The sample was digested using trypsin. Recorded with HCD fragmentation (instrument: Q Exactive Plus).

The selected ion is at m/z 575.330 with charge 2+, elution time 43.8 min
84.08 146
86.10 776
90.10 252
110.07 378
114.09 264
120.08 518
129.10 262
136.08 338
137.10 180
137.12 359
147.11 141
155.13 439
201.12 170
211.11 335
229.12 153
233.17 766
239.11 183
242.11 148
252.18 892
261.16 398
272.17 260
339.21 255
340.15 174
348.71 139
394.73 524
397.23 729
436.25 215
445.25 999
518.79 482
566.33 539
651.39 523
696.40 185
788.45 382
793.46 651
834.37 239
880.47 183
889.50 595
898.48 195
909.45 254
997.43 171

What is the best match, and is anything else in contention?
LFTHAQLSPK(+8.01)
Confidence: 0.99
Runners-up: none close

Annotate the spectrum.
{"86.10": "immonium L/I", "110.07": "immonium H", "120.08": "immonium F", "137.12": "y1-H2O", "155.13": "y1", "201.12": "int LS", "233.17": "a2", "239.11": "int TH", "252.18": "y2", "261.16": "b2", "339.21": "y3", "394.73": "y7^2", "436.25": "y8-H2O^2", "445.25": "y8^2", "518.79": "y9^2", "566.33": "precursor-H2O^2", "651.39": "y6", "788.45": "y7", "880.47": "b8-H2O", "889.50": "y8", "898.48": "b8"}

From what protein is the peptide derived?
Protein ROP (Rop, Q07327), residues 435 to 444.